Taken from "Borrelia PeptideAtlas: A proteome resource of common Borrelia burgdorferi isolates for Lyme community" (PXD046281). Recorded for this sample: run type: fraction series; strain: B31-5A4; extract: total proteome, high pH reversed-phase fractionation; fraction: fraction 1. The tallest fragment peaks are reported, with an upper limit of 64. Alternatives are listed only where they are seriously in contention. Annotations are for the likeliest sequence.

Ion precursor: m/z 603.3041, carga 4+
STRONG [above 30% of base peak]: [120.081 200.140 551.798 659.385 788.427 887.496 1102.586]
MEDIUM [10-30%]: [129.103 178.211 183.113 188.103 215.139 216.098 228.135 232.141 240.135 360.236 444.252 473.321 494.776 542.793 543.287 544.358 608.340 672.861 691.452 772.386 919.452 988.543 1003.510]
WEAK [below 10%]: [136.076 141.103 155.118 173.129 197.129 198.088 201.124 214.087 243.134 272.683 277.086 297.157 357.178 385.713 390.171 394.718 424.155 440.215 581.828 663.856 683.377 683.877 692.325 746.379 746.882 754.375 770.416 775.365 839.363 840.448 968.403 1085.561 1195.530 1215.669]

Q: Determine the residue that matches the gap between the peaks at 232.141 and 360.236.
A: The distance between the peaks is 128.095, which fits the residue mass of lysine (K), 128.095.

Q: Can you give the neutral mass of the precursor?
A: That works out to 2409.187 Da: (m/z − 1.00728) × 4.

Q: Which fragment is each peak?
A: 232.141 (y2 +GR); 360.236 (y3 +K); 473.321 (y4 +I); 544.358 (y5 +A); 272.683 (y5^2); 659.385 (y6 +D); 788.427 (y7 +E); 394.718 (y7^2); 887.496 (y8 +V); 444.252 (y8^2); 988.543 (y9 +T); 494.776 (y9^2); 1102.586 (y10 +N); 551.798 (y10^2); 1215.669 (y11 +I); 608.340 (y11^2); 672.861 (y12^2 +E); 746.379 (y13^2 +M[Oxidation]); 228.135 (b2 +NI); 357.178 (b3 +E); 772.386 (b7); 919.452 (b8 +F); 1195.530 (b10 +M[Oxidation]E); 770.416 (y7-18); 385.713 (y7-18^2); 1085.561 (y10-17); 542.793 (y10-18^2); 543.287 (y10-17^2); 663.856 (y12-18^2); 754.375 (b7-18); 200.140 (a2); 173.129 (int(TV-28)); 183.113 (int(TV-18)); 188.103 (int(NT-28)); 198.088 (int(NT-18)); 201.124 (int(TV)); 215.139 (int(IE-28)); 216.098 (int(NT)); 243.134 (int(IE)); 277.086 (int(M[Oxidation]E)); 390.171 (int(M[Oxidation]EI)); 424.155 (int(EFM[Oxidation])); 120.081 (F immonium); 746.882 (y13^2+i)

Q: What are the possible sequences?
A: NIEKGTEFM[Oxidation]EINTVEDAIKGR
Estimated confidence: 0.99

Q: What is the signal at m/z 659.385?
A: m/z 659.385 represents y6, namely the last 6 residues (DAIKGR), charge 1+.